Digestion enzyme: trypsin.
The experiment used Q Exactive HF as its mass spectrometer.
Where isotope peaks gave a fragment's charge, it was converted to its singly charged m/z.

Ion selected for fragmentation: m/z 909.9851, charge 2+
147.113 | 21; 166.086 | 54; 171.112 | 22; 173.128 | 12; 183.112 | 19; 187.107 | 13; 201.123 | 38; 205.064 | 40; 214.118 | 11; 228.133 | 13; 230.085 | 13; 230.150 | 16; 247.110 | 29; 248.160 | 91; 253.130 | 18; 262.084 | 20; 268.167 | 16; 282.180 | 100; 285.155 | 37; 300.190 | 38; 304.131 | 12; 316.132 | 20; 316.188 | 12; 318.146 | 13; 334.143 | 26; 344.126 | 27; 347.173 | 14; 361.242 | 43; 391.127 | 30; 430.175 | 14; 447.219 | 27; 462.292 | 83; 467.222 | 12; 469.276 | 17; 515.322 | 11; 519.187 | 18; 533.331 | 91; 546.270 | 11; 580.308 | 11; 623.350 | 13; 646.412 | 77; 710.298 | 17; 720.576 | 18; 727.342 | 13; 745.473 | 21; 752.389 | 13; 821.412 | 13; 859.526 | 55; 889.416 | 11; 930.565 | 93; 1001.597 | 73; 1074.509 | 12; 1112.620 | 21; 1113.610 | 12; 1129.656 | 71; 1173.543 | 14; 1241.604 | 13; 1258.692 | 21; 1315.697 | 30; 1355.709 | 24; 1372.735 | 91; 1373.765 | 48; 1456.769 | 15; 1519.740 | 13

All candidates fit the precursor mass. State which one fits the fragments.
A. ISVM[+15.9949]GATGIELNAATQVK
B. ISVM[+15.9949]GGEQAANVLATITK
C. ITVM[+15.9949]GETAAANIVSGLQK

Answer: B (ISVM[+15.9949]GGEQAANVLATITK). Matched b and y fragment ions: 6 for A, 20 for B and 1 for C.

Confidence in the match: secure
Annotated peaks: 147.11 = y_1, 248.16 = y_2, 361.24 = y_3, 462.29 = y_4, 533.33 = y_5, 646.41 = y_6, 745.47 = y_7, 859.53 = y_8, 930.57 = y_9, 1001.60 = y_10, 1129.66 = y_11, 1258.69 = y_12, 1315.70 = y_13, 1372.74 = y_14, 201.12 = b_2, 300.19 = b_3, 447.22 = b_4, 889.42 = b_9, 1074.51 = b_11, 1173.54 = b_12, 230.15 = y_2-H2O, 515.32 = y_5-H2O, 1112.62 = y_11-NH3, 1355.71 = y_14-NH3, 183.11 = b_2-H2O, 282.18 = b_3-H2O, 173.13 = a_2, 187.11 = int SV, 205.06 = int M[+15.9949]G, 214.12 = int NV, 247.11 = int VM[+15.9949], 262.08 = int M[+15.9949]GG, 285.16 = int ANV, 304.13 = int VM[+15.9949]G, 316.13 = int SVM[+15.9949]-H2O, 316.19 = int TIT, 334.14 = int SVM[+15.9949], 391.13 = int M[+15.9949]GGE